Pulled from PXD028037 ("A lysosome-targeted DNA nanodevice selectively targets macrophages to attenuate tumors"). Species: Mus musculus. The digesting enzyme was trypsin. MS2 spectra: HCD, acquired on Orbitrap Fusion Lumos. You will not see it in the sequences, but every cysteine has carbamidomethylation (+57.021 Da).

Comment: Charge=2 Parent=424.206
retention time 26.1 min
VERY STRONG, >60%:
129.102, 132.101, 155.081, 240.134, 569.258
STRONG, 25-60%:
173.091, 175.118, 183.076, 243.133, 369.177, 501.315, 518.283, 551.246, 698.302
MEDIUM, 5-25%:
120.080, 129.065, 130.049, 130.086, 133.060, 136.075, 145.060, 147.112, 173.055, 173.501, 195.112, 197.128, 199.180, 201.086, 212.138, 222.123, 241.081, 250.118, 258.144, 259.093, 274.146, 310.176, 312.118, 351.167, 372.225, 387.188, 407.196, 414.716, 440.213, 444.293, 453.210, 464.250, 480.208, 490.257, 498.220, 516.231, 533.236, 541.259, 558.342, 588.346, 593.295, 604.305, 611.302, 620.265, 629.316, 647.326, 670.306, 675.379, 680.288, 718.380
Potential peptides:
- EAEKEEL | strong
Formula: C35H58N8O16; Monoisotopic mass: 846.3971 Da; Share of listed intensity explained: 36%; Cleavages seen: 3 of 6; Neutral mass: 846.397 Da
Explained peaks: 132.101 y1 | 518.283 y4 | 647.326 y5 | 201.086 b2 | 243.133 y2-H2O | 629.316 y5-H2O | 351.167 y6-NH3²⁺ | 183.076 b2-H2O | 312.118 b3-H2O | 440.213 b4-H2O | 569.258 b5-H2O | 698.302 b6-H2O | 173.091 a2 | 369.177 int EKE-H2O | 387.188 int EKE | 516.231 int EKEE